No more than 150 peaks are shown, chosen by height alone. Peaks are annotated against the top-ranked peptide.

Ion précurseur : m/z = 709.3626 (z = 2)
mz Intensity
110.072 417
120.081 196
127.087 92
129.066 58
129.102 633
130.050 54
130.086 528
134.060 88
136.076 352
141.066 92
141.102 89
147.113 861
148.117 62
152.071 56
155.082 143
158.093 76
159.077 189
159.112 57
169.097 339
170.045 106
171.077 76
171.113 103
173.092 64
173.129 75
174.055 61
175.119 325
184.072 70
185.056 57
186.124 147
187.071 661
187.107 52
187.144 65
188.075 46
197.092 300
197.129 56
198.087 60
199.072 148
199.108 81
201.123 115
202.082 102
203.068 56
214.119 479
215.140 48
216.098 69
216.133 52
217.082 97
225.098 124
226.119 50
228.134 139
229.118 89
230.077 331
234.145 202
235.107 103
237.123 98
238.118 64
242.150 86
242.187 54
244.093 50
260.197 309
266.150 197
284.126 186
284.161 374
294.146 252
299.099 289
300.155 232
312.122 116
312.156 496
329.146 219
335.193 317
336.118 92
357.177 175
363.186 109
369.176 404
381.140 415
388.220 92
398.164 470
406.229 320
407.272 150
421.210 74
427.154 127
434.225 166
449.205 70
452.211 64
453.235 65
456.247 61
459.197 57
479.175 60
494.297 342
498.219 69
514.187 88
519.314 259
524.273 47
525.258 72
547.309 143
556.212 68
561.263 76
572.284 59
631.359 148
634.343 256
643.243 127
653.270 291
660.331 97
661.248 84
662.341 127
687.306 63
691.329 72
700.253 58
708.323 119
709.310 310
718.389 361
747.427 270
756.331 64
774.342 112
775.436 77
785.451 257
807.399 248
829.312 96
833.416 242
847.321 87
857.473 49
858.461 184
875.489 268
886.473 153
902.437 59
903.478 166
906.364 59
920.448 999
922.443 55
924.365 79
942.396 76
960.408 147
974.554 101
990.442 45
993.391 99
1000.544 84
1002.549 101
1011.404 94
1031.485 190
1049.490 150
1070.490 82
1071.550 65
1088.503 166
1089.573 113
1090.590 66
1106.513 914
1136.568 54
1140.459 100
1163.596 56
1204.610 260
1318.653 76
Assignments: {"147.113": "y1", "234.145": "y2", "335.193": "y3", "406.229": "y4", "519.314": "y5", "634.343": "y6", "747.427": "y7", "875.489": "y8", "974.554": "y9", "1089.573": "y10", "1204.610": "y11", "1318.653": "y12", "214.119": "b2", "329.146": "b3", "129.102": "y1-H2O", "130.086": "y1-NH3", "216.133": "y2-H2O", "388.220": "y4-H2O", "857.473": "y8-H2O", "858.461": "y8-NH3", "197.092": "b2-NH3", "312.122": "b3-NH3", "186.124": "a2", "300.155": "int(DIA)", "357.177": "int(QLD)", "456.247": "int(S(fo)VQL)", "148.117": "y1 iso1"}
Candidate sequences:
1. VNDS(fo)VQLDIATSK, moderate

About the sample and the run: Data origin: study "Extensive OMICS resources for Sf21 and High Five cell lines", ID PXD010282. Species listed for the study: Spodoptera frugiperda and Trichoplusia ni. Experimental condition: strain: Sf21; material: cells; extract: tryptic peptides, high pH reversed-phase prefractionated; method: MaxQuant Andromeda peak list, HCD FTMS. Protease used: trypsin. Peaks come from MaxQuant's processed lists, in which most multiply charged fragments are given as 1+.